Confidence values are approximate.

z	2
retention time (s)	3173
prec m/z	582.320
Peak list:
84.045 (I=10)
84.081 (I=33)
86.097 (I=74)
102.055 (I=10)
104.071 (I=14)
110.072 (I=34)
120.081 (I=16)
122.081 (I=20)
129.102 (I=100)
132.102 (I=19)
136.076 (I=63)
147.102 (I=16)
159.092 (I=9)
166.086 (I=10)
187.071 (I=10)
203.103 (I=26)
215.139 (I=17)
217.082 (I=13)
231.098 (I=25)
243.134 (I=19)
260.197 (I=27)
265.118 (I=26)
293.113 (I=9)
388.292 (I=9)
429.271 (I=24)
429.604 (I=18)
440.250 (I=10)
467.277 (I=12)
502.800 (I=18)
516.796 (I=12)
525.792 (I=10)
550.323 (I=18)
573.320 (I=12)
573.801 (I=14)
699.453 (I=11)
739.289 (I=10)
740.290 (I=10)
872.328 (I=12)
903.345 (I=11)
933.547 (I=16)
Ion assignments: 84.05 (imm(E-H2O)); 84.08 (imm(K-NH3)); 86.10 (imm(L/I)); 102.06 (imm(E)); 132.10 (y1); 203.10 (a2); 231.10 (b2); 260.20 (y2); 388.29 (y3); 467.28 (y8(2+)); 550.32 (parent-CH4SO(2+)); 573.32 (parent-H2O(2+)); 933.55 (y8)
Best match: TEGM(+15.99)DIIKKI (0.90)
PTMs: oxidation on M4
Residues the ladder does not order: T1-E2, G3-I7

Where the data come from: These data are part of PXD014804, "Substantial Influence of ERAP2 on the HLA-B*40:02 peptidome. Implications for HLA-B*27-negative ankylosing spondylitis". Taxon: Homo sapiens. Sample details: strain: HMy2.C1R transfected with HLA-B*40:02; material: B lymphoblastoid cells; extract: HLA class I-bound peptides (W6/32 immunoaffinity, acid elution). Measurement was carried out with no protease digestion. Instrument: Q Exactive (fragmentation by HCD).